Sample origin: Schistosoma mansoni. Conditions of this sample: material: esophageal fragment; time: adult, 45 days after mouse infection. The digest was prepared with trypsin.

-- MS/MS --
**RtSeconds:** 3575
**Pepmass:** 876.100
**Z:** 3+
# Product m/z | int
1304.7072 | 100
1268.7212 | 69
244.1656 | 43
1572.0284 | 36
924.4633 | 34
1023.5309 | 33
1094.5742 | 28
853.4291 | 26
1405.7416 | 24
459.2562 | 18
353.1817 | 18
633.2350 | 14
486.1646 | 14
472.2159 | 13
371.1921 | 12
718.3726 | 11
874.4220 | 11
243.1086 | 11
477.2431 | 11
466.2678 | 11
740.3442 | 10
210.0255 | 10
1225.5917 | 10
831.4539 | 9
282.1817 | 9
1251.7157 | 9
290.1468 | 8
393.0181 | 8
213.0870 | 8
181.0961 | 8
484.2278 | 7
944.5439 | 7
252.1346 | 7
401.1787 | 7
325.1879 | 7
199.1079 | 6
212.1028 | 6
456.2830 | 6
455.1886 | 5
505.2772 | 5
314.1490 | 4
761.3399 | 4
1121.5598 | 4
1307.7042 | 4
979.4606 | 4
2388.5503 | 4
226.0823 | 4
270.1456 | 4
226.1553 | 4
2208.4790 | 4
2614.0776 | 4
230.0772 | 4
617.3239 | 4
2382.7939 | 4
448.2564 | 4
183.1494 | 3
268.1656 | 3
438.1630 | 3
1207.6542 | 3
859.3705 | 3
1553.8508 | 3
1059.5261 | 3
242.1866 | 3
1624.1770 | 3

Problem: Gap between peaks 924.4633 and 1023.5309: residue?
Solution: The residue mass of valine (V) is 99.0684, which matches the gap of 99.0676.

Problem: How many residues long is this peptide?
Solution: It has 25 residues.

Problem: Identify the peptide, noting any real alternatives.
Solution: SANQALSTEDGFTPLAVALQQGHDR [0.99]

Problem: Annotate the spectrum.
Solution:
282.18 int(PLA)
290.15 y2
314.15 int(ANQ)
401.18 b4
455.19 b5-NH3
472.22 b5
484.23 y4
740.34 y6
853.43 y7
924.46 y8
1023.53 y9
1094.57 y10
1207.65 y11
1304.71 y12
Probable co-eluting peptide: PTATLPNILITGTPGTGK, charge 2, m/z 876.50; its peaks: b2 199.11, b3 270.15, b4 371.19, y5 459.26, y7 617.32, y8 718.37, y9 831.45, y10 944.54, y13 1268.72